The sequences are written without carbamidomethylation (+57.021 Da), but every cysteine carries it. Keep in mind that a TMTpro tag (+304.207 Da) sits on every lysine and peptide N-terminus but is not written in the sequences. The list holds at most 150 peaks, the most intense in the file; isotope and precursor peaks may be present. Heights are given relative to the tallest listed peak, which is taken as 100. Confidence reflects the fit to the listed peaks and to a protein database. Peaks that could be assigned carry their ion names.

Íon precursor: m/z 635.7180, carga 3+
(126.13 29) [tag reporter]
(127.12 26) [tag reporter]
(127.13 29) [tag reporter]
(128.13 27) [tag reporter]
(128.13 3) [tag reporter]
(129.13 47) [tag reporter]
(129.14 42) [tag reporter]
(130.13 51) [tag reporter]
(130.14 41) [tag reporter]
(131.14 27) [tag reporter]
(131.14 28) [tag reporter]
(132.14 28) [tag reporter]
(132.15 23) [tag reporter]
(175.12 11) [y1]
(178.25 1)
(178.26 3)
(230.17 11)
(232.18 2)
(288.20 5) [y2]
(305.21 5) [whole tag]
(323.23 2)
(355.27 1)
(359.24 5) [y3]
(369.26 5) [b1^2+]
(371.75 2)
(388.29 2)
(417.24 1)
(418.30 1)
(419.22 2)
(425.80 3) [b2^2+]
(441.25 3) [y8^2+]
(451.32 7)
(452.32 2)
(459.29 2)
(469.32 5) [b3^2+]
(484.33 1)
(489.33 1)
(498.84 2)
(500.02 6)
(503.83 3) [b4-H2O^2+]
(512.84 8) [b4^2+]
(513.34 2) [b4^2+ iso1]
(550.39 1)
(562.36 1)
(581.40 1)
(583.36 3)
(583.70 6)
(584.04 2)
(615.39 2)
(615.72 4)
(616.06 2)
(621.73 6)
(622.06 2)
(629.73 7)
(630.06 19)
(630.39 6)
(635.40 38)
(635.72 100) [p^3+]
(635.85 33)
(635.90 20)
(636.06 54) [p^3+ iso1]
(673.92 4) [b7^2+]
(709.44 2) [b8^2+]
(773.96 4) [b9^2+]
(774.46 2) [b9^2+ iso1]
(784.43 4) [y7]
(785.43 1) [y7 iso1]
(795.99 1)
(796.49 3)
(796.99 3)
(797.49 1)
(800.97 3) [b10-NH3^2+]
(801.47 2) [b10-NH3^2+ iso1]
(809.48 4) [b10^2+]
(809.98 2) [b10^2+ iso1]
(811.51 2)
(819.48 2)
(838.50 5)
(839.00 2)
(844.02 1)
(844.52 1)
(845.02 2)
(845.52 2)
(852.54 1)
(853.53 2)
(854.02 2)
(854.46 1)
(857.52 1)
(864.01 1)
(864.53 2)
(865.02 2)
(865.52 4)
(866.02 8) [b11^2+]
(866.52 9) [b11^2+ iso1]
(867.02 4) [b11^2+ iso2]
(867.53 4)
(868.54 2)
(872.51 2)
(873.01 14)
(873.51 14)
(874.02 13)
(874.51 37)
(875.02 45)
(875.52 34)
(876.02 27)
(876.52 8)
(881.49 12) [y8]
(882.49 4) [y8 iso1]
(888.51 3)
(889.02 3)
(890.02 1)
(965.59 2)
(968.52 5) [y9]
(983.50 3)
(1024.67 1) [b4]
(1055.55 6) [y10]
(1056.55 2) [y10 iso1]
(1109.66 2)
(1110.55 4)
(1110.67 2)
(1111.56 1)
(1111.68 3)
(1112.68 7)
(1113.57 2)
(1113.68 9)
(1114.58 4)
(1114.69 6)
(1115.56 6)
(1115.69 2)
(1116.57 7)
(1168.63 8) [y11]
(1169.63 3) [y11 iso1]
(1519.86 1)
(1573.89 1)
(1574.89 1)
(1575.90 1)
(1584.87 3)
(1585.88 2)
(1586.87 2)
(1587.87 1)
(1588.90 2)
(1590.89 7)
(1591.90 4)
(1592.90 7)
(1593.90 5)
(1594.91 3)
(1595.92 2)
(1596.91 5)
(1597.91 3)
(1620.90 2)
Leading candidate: KLSSPPQAEAIR (99%)
Molecular formula: C72[13C]14H147N19[15N]4O24; Calculated mass: 1904.1340 Da; Mass error: -1.0 ppm; Protein match: N-lysine methyltransferase SMYD2 (Smyd2, Q8R5A0); Position in protein: 281-292; Neutral mass: 1904.132 Da; Order taken from the database: P6-Q7

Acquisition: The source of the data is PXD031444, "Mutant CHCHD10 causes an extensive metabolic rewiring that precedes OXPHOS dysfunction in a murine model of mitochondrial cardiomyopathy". The sample was sourced from Mus musculus. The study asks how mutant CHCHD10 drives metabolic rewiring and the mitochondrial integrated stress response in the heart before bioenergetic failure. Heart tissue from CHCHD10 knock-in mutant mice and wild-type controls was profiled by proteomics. Recorded for this sample: material: heart. Protease for the digest: trypsin. Precursors were fragmented using HCD; instrument: Orbitrap Fusion Lumos.